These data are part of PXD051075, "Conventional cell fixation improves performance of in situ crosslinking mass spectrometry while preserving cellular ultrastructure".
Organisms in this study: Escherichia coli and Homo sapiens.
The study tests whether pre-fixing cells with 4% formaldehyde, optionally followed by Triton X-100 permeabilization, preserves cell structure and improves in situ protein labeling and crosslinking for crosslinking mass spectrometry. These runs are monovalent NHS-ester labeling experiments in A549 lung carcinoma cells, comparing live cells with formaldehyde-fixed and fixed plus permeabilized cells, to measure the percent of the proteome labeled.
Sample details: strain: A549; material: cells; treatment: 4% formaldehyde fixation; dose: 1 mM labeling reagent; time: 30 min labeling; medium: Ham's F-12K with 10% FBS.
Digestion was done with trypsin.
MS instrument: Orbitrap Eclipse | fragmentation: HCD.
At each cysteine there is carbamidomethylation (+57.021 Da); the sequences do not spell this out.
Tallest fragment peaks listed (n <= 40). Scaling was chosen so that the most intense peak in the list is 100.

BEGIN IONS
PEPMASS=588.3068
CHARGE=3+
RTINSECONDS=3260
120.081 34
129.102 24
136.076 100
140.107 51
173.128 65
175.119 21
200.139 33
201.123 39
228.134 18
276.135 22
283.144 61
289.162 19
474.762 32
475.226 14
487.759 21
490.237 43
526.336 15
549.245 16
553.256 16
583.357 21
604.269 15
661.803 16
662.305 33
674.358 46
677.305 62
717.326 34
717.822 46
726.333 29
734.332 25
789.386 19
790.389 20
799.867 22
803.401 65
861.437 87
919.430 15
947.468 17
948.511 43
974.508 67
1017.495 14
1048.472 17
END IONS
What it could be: {"KALAAAGYDVEK(prop)NNSR": "probable"}
PTMs: propionylation on K12
Mass error: -1.4 ppm
Bond coverage: 8 of 15
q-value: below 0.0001
Neutral mass: 1761.899 Da
Residues the ladder does not order: K1-A2, L3-A6, D9-V10, N13-S15
Assigned peaks:
175.119	y1
490.237	y4
674.358	y5
803.401	y6
1017.495	y8
200.139	b2
526.336	b6
583.357	b7
136.076	immonium Y